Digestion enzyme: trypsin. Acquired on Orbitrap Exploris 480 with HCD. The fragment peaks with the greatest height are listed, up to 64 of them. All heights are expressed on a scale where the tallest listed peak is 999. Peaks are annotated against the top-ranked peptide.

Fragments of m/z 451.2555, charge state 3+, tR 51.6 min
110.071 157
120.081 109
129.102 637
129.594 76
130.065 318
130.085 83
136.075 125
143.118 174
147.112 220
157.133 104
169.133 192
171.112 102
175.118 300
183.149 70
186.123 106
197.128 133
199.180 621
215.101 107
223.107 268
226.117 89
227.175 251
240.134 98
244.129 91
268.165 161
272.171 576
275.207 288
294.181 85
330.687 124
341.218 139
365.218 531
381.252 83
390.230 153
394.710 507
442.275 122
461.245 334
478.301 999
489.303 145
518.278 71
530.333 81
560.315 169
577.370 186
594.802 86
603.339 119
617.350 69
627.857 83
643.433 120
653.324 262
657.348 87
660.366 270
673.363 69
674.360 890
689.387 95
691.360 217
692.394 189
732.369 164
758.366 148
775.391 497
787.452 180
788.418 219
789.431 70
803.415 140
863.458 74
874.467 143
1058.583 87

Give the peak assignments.
147.11 [y1] | 275.21 [y2] | 390.23 [y3] | 489.30 [y4] | 603.34 [y5] | 660.37 [y6] | 330.69 [y6 2+] | 775.39 [y7] | 874.47 [y8] | 1058.58 [y10] | 627.86 [y12 2+] | 294.18 [b3] | 365.22 [b4] | 478.30 [b5] | 577.37 [b6] | 692.39 [b7] | 863.46 [b9] | 129.10 [y1-H2O] | 130.09 [y1-NH3] | 129.59 [y2-NH3 2+] | 758.37 [y7-NH3] | 268.17 [int. PVA] | 381.25 [int. PVAI]

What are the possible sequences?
{"PPVAIVDGNVDKK": "99%"}

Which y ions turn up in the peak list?
y1, y2, y3, y4, y5, y6, y7, y8, y10 and y12.

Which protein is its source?
Substrate-binding component of ABC transporter (pRL110374, Q1M612, Rhizobium johnstonii), residues 250 to 262 (not unique: other genes encoding it, 12).

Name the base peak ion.
What appears at m/z 478.301 is b5, namely the first 5 residues (PPVAI), charge 1+.

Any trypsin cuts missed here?
Cleavage was missed after K12, for a total of 1.